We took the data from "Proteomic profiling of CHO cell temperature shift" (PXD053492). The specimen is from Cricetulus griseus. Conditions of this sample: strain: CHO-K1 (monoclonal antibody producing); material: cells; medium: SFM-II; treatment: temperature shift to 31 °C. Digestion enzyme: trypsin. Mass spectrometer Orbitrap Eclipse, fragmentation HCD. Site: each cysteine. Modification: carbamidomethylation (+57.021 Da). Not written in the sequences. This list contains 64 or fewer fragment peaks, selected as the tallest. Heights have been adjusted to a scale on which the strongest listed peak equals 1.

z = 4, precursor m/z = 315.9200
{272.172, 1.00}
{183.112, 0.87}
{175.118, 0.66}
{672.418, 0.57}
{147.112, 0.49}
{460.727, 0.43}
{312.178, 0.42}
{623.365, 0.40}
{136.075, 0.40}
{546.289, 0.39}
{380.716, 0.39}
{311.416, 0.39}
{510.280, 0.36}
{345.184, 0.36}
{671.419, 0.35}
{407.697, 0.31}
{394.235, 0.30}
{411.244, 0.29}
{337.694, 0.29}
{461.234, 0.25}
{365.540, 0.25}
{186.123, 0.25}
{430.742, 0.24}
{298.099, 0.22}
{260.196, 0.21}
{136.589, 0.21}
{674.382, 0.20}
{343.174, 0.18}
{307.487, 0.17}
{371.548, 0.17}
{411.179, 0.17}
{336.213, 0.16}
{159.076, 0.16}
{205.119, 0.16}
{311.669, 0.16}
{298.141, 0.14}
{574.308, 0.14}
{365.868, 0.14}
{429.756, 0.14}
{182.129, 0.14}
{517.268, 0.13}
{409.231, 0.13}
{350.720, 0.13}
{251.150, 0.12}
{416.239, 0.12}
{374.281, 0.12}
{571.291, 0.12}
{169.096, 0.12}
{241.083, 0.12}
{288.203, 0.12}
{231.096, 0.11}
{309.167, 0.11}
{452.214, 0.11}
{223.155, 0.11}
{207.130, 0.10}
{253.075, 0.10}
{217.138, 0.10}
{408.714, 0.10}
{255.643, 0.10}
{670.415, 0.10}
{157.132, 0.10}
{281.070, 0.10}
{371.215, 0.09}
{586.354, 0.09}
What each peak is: y2 272.172, y1 175.118, y7++ 460.727, y5 623.365, y6++ 380.716, parent-H2O++++ 311.416, y4 510.280, y8+++ 345.184, y2++ 136.589, y7+++ 307.487, internal-LCH 411.179, y3++ 205.119, parent-NH3++++ 311.669, y8++ 517.268, y3 409.231, y7-NH3++ 452.214, y4++ 255.643
Candidates:
* QVLCHLTHPR (0.99)
PTMs: only the fixed ones; Molecular formula: C54H89N19O14S; Explained intensity: 35%; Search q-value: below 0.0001; Protein: Tubulin tyrosine ligase-like family, member 12 (Ttll12, G3HXU0); Protein positions: 324-333; Taxon: Cricetulus griseus; Order not shown by the fragments: Q1-V2